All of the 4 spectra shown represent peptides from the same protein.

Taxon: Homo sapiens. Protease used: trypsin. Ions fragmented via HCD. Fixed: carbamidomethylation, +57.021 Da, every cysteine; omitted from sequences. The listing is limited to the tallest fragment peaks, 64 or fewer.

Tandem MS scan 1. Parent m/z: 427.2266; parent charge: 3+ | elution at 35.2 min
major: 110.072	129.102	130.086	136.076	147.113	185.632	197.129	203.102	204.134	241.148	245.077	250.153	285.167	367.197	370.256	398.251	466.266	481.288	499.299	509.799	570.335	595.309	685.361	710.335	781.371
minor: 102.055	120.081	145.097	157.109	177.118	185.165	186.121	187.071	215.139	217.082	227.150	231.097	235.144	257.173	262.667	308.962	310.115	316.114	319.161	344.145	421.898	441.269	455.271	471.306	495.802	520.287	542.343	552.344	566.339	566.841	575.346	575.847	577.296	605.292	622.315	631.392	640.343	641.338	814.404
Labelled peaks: {"147.113": "y1 +K", "204.134": "y2 +G", "367.197": "y3 +Y", "466.266": "y4 +V", "595.309": "y5 +E", "710.335": "y6 +N[+0.9840]", "781.371": "y7 +A", "285.167": "b2 +RQ", "398.251": "b3 +I", "499.299": "b4 +T", "250.153": "b4^2+", "570.335": "b5 +A", "685.361": "b6 +N[+0.9840]", "814.404": "b7 +E", "129.102": "y1-H2O", "130.086": "y1-NH3", "577.296": "y5-H2O", "481.288": "b4-H2O", "241.148": "b4-H2O^2+", "257.173": "a2", "370.256": "a3", "471.306": "a4", "542.343": "a5", "187.071": "internal AN[+0.9840]", "197.129": "internal IT-H2O", "215.139": "internal IT", "217.082": "internal N[+0.9840]E-CO", "245.077": "internal N[+0.9840]E", "316.114": "internal AN[+0.9840]E", "344.145": "internal N[+0.9840]EV", "102.055": "imm E", "136.076": "imm Y"}
Proposed sequence: RQITAN[+0.9840]EVYGK
Match confidence: 0.99

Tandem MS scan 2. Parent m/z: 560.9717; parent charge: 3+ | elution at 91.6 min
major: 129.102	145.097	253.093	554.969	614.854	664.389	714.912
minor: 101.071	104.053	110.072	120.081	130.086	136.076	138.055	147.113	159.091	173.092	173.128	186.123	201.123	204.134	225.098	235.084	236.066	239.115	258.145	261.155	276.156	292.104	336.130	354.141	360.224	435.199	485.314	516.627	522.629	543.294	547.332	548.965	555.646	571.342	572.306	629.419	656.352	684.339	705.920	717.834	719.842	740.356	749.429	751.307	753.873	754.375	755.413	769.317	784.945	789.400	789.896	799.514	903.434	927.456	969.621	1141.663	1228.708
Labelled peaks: {"147.113": "y1 +K", "204.134": "y2 +G", "261.155": "y3 +G", "360.224": "y4 +V", "799.514": "y8", "969.621": "y10 +GL", "485.314": "y10^2+", "1141.663": "y12 +GN[+0.9840]", "571.342": "y12^2+", "1228.708": "y13 +S", "614.854": "y13^2+", "664.389": "y14^2+ +V", "714.912": "y15^2+ +T", "522.629": "y16^3+ +H", "253.093": "b2 +DH", "354.141": "b3 +T", "769.317": "b8", "129.102": "y1-H2O", "130.086": "y1-NH3", "186.123": "y2-H2O", "235.084": "b2-H2O", "336.130": "b3-H2O", "435.199": "b4-H2O", "751.307": "b8-H2O", "225.098": "a2", "554.969": "prec-H2O^3+", "173.128": "internal TV-CO", "201.123": "internal TV", "239.115": "internal HT", "110.072": "imm H"}
Proposed sequence: DHTVSGN[+0.9840]GLGIRIVGGK
Match confidence: 0.98

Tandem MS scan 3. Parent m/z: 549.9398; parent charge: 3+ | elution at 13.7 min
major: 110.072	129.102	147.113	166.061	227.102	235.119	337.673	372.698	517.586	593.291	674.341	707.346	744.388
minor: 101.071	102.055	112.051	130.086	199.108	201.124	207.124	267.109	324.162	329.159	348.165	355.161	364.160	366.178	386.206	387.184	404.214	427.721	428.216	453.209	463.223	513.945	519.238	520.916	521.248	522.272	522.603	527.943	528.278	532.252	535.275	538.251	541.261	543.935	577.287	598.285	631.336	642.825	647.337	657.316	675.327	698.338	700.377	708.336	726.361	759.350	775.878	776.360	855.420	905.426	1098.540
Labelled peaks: {"147.113": "y1 +K", "404.214": "y3 +QE", "519.238": "y4 +D", "647.337": "y5 +K", "744.388": "y6 +P", "372.698": "y6^2+", "1098.540": "y9 +PEQ", "593.291": "y10^2+ +S", "642.825": "y11^2+ +V", "707.346": "y12^2+ +E", "775.878": "y13^2+ +H", "517.586": "y13^3+", "235.119": "b2 +PH", "364.160": "b3 +E", "324.162": "b6^2+ +VSP", "776.360": "b7 +E", "129.102": "y1-H2O", "130.086": "y1-NH3", "386.206": "y3-H2O", "387.184": "y3-NH3", "855.420": "y7-NH3", "427.721": "y7-H2O^2+", "428.216": "y7-NH3^2+", "541.261": "y9-NH3^2+", "698.338": "y12-H2O^2+", "532.252": "b5-H2O", "207.124": "a2", "543.935": "prec-H2O^3+", "199.108": "internal PE-CO", "227.102": "internal PE", "267.109": "internal HE", "348.165": "internal HEV-H2O", "355.161": "internal PEQ", "366.178": "internal HEV", "453.209": "internal HEVS", "598.285": "internal PKDQE", "101.071": "imm Q", "102.055": "imm E", "110.072": "imm H"}
Proposed sequence: PHEVSPEQPKDQEK
Match confidence: 0.90

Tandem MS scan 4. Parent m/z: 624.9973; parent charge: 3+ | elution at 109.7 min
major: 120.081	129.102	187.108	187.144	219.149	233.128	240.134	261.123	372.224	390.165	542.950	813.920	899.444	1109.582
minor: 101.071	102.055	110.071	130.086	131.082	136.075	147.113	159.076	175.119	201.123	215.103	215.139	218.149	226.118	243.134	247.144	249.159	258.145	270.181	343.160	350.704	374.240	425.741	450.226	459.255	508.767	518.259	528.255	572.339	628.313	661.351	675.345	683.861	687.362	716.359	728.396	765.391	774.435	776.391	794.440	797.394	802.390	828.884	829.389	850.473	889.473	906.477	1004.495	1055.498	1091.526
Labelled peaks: {"147.113": "y1 +K", "372.224": "y3 +PQ", "459.255": "y4 +S", "572.339": "y5 +I", "687.362": "y6 +D", "802.390": "y7 +D", "899.444": "y8 +P", "450.226": "y8^2+", "1109.582": "y10 +PL", "683.861": "y12^2+ +EK", "765.391": "y13^2+ +Y", "813.920": "y14^2+ +P", "542.950": "y14^3+", "247.144": "b2 +FV", "129.102": "y1-H2O", "130.086": "y1-NH3", "258.145": "y2-NH3", "675.345": "y12-NH3^2+", "219.149": "a2", "201.123": "internal IS", "226.118": "internal PQ", "233.128": "internal PY-CO", "261.123": "internal PY", "390.165": "internal PYE", "518.259": "internal PYEK", "728.396": "internal PYEKPL", "101.071": "imm Q", "102.055": "imm E", "120.081": "imm F", "136.075": "imm Y"}
Proposed sequence: FVPYEKPLPDDISPQK
Match confidence: 0.99

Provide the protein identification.
Protein piccolo (PCLO, Q9Y6V0).